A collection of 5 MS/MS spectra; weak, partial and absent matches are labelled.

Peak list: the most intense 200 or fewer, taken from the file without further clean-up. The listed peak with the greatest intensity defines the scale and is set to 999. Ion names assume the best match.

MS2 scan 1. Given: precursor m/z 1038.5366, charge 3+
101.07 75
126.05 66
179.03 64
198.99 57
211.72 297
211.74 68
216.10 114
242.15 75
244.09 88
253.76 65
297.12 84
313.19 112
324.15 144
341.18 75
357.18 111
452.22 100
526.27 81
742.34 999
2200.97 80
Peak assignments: 742.34 is y7, 242.15 is b2 +LQ, 313.19 is b3 +A, 216.10 is y2-H2O, 244.09 is int. NE, 324.15 is int. PPE, 357.18 is int. LNE, 101.07 is imm. Q
Proposed peptide: LQALAVDHPGGM[Oxidation]TGLLNELLAGALPPEQGQS
P(correct): 60%
Not ruled out: other (40%)

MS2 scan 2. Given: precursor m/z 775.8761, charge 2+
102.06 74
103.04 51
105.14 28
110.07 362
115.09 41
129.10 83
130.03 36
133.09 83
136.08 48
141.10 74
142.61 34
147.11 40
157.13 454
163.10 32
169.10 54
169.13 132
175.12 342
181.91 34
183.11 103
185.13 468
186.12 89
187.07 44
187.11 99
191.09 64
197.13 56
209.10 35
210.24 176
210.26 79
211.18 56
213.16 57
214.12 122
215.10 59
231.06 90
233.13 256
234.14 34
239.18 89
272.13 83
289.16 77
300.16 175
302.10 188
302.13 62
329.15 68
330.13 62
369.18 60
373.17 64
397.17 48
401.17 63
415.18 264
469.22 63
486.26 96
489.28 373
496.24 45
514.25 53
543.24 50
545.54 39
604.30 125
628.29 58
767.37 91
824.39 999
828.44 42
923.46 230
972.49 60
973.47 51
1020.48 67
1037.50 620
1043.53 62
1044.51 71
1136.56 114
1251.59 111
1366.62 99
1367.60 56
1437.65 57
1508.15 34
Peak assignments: 175.12 is y1 +R, 289.16 is y2 +N, 489.28 is y4 +SI, 604.30 is y5 +D, 767.37 is y6 +Y, 824.39 is y7 +G, 923.46 is y8 +V, 1037.50 is y9 +N, 1136.56 is y10 +V, 1251.59 is y11 +D, 1366.62 is y12 +D, 1437.65 is y13 +A, 185.13 is b2 +LA, 300.16 is b3 +D, 415.18 is b4 +D, 514.25 is b5 +V, 628.29 is b6 +N, 272.13 is y2-NH3, 1020.48 is y9-NH3, 397.17 is b4-H2O, 496.24 is b5-H2O, 157.13 is a2, 486.26 is a5, 186.12 is int. VN-CO, 187.07 is int. AD, 187.11 is int. DV-CO, 214.12 is int. VN, 215.10 is int. DV, 231.06 is int. DD, 302.10 is int. ADD, 329.15 is int. DVN, 330.13 is int. DDV, 401.17 is int. ADDV, 136.08 is imm. Y
Proposed peptide: LADDVNVGYDSINR
P(correct): 99%
Organism: Cupriavidus necator

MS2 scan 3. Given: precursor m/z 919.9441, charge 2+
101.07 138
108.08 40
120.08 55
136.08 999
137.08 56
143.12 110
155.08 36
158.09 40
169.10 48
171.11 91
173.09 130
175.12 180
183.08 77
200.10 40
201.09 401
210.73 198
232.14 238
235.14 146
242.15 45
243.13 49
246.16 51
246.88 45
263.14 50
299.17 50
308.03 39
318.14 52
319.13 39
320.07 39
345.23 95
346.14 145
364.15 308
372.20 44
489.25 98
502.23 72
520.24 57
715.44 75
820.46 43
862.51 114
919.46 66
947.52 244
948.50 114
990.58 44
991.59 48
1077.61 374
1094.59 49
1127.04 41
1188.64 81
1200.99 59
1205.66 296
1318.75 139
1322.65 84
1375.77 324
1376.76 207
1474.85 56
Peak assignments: 175.12 is y1 +R, 246.16 is y2 +A, 489.25 is y4 +GW, 947.52 is y8, 1094.59 is y9 +F, 1322.65 is y11 +NN, 158.09 is y1-NH3, 120.08 is imm. F
Proposed peptide: SSGDGINNFPFTIGWAR
P(correct): 90%
Organism: Cupriavidus necator

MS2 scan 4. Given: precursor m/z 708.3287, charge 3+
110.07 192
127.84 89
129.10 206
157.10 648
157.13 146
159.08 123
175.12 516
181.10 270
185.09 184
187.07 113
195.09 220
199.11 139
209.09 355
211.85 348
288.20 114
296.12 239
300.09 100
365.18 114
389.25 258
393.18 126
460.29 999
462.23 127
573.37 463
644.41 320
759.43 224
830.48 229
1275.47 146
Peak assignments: 175.12 is y1 +R, 288.20 is y2 +I, 389.25 is y3 +T, 460.29 is y4 +A, 573.37 is y5 +I, 644.41 is y6 +A, 759.43 is y7 +D, 830.48 is y8 +A, 209.09 is b2-H2O, 296.12 is b3-H2O, 393.18 is b4-H2O, 199.11 is a2, 157.10 is int. PS-CO, 159.08 is int. DA-CO, 185.09 is int. PS, 187.07 is int. DA, 195.09 is int. GH, 110.07 is imm. H
Proposed peptide: EPSPPMGHEDTDADAIATIR
P(correct): 90%
Organism: Cupriavidus necator

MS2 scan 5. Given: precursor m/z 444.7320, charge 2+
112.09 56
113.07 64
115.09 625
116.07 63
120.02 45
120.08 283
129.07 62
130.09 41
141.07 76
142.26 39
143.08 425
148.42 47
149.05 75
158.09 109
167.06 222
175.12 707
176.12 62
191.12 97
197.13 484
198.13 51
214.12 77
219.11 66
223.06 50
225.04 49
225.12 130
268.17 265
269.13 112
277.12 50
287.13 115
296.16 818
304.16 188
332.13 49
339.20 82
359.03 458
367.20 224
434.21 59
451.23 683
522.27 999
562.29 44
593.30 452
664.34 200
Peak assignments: 175.12 is y1 +R, 304.16 is y2 +E, 451.23 is y3 +F, 522.27 is y4 +A, 593.30 is y5 +A, 664.34 is y6 +A, 225.12 is b2 +[Gln->pyro-Glu]-QL, 296.16 is b3 +A, 367.20 is b4 +A, 158.09 is y1-NH3, 287.13 is y2-NH3, 434.21 is y3-NH3, 197.13 is a2, 268.17 is a3, 339.20 is a4, 115.09 is int. AA-CO, 143.08 is int. AA, 191.12 is int. AF-CO, 214.12 is int. AAA, 219.11 is int. AF, 277.12 is int. FE, 112.09 is imm. R-NH3, 120.08 is imm. F, 176.12 is y1 isotope, 198.13 is a2 isotope
Proposed peptide: [Gln->pyro-Glu]-QLAAAFER
P(correct): 99%
Organism: Cupriavidus necator

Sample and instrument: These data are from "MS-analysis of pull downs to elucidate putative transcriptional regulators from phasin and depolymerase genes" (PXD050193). The sample analysed here came from Cupriavidus necator H16. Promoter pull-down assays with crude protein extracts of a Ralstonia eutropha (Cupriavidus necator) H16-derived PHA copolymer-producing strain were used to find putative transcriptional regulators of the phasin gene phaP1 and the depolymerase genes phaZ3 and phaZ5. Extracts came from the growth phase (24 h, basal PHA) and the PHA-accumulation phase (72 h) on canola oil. The digest was prepared with trypsin. Mass spectrometer: Q Exactive HF. The software merged each recognised isotope cluster into one peak at charge 1.